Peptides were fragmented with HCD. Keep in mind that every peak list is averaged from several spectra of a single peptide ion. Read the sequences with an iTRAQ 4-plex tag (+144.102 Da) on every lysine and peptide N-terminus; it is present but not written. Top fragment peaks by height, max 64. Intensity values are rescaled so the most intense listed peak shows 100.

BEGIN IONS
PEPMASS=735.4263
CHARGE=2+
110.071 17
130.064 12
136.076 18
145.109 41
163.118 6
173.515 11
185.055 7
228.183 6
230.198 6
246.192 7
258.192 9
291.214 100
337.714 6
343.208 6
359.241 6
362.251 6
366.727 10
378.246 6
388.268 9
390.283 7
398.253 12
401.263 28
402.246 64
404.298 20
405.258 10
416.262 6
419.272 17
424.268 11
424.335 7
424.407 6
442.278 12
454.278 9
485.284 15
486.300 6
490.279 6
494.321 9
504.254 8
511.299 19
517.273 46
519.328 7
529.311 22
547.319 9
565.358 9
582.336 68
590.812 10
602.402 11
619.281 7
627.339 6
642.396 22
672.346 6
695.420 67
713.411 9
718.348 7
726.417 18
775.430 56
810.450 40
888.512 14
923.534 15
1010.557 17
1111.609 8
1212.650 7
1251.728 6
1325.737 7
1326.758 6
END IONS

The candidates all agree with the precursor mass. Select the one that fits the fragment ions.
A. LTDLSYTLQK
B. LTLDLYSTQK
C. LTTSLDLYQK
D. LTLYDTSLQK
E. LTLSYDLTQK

C, that is, LTTSLDLYQK. Matched b and y ions by option: 6 for A, 6 for B, 14 for C, 6 for D and 6 for E.

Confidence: 0.99
Explained peaks:
136.076,imm Y
145.109,cleaved tag
230.198,a1
258.192,b1
291.214,y1
359.241,b2
401.263,y2-H2O
402.246,y2-NH3
419.272,y2
442.278,b3-H2O
519.328,a4
529.311,b4-H2O
547.319,b4
582.336,y3
642.396,b5-H2O
695.420,y4
726.417,precursor-H2O++
775.430,b6
810.450,y5
888.512,b7
923.534,y6
1010.557,y7
1111.609,y8
1212.650,y9